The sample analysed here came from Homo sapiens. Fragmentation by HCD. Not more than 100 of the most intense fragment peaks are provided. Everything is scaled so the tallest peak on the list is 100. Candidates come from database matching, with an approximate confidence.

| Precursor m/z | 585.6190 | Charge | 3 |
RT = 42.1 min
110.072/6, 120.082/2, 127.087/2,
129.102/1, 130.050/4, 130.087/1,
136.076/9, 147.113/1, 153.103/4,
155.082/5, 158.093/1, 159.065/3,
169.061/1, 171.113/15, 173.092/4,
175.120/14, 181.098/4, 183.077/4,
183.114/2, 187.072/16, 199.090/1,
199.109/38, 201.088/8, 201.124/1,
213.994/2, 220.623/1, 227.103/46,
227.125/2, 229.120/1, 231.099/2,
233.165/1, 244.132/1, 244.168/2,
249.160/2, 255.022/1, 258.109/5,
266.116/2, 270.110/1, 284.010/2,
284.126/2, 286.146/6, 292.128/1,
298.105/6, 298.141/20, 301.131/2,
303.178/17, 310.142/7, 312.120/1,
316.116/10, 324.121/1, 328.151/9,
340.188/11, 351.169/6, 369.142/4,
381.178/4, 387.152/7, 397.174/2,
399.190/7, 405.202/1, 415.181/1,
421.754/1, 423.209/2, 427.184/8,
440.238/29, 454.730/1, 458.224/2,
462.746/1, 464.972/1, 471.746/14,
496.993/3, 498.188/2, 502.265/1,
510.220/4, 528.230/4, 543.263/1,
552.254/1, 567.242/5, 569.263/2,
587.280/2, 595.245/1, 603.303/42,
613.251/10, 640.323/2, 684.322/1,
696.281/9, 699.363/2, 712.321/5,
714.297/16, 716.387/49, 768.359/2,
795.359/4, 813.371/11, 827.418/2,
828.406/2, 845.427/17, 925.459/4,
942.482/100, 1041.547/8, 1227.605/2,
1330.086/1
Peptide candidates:
  TPEAEGEVPELYHQR (prob. 0.98)
Precursor mass error: +4.6 ppm | Intensity explained: 86% | Backbone bonds with an ion: 12 of 14 | Taxon: Homo sapiens | Precursor neutral mass: 1753.835 Da | Residues whose order the peaks leave open: T1-P2, G6-E7
Peak annotations: y7 = 942.482; y5 = 716.387; PE internal = 227.103; y4 = 603.303; b2 = 199.109; y3 = 440.238; PEA internal = 298.141; y6 = 845.427; y2 = 303.178; b7 = 714.297; EG internal = 187.072; a2 = 171.113; y1 = 175.120; y7²⁺ = 471.746; PEL internal = 340.188; b8 = 813.371; EGE internal = 316.116; PEAEGE internal = 613.251; imm Y = 136.076; b7-H2O = 696.281; b3 = 328.151; PEAE internal = 427.184; y8 = 1041.547; EA internal = 201.088; b3-H2O = 310.142; b4 = 399.190; EAEG internal = 387.152; imm H = 110.072; EGE-H2O internal = 298.105; AEG internal = 258.109; b6-H2O = 567.242; b2-H2O = 181.098; b8-H2O = 795.359; b5-H2O = 510.220; EA-CO internal = 173.092; b4-H2O = 381.178; b5 = 528.230; EA-H2O internal = 183.077; y7-NH3 = 925.459; YH internal = 301.131; y10 = 1227.605; y6-H2O = 827.418; y5-NH3 = 699.363; y6-NH3 = 828.406; EGEV internal = 415.181; EV internal = 229.120; EG-H2O internal = 169.061; EV-CO internal = 201.124; y1-NH3 = 158.093; y3²⁺ = 220.623